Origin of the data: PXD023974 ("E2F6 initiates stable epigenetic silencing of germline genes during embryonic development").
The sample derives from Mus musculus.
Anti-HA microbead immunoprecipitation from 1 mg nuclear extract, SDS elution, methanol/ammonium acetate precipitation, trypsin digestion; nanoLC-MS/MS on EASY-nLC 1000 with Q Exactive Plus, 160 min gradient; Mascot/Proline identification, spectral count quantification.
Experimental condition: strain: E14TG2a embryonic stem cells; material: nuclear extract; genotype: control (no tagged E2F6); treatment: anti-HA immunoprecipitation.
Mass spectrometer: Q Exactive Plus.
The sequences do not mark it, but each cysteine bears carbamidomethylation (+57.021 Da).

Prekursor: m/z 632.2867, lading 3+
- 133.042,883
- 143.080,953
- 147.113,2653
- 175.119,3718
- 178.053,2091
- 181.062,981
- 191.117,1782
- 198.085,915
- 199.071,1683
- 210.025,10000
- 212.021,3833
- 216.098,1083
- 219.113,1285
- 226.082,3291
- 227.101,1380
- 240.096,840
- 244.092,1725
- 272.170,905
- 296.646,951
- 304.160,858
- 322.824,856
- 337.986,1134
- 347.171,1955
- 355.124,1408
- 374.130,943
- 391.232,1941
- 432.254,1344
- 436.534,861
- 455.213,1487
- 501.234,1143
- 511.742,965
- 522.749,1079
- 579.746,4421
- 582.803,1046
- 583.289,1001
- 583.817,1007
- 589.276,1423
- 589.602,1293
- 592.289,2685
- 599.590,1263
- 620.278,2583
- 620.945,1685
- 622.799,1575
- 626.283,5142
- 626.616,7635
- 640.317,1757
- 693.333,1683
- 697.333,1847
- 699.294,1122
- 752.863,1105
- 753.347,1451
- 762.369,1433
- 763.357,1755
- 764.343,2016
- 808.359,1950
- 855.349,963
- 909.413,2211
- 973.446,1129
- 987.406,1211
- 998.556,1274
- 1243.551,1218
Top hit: ENEENKELTDTCKER
Confidence: secure, 99%
Other contenders: -
Modifications: only the fixed ones
Formula: C74H123N23O33S
Calculated monoisotopic mass: 1893.8374 Da
Mass error: +0.4 ppm
Share of listed intensity explained: 46%
Source protein: SWI/SNF complex subunit SMARCC1 (Smarcc1, P97496)
Position in protein: 833-847
Precursor neutral mass: 1893.838 Da
Order taken from the database: K6-E7
Peak assignments: 175.119 [y1], 304.160 [y2], 432.254 [y3], 592.289 [y4], 296.646 [y4^2], 693.333 [y5], 347.171 [y5^2], 808.359 [y6], 909.413 [y7], 455.213 [y7^2], 511.742 [y8^2], 640.317 [y10^2], 697.333 [y11^2], 589.276 [y14^3], 244.092 [b2], 752.863 [y12-H2O^2], 753.347 [y12-NH3^2], 226.082 [b2-H2O], 355.124 [b3-H2O], 855.349 [b7-H2O], 216.098 [a2], 626.283 [parent-H2O^3], 626.616 [parent-NH3^3], 501.234 [EENK internal], 133.042 [immonium C(cam)], 589.602 [y14^3 13C]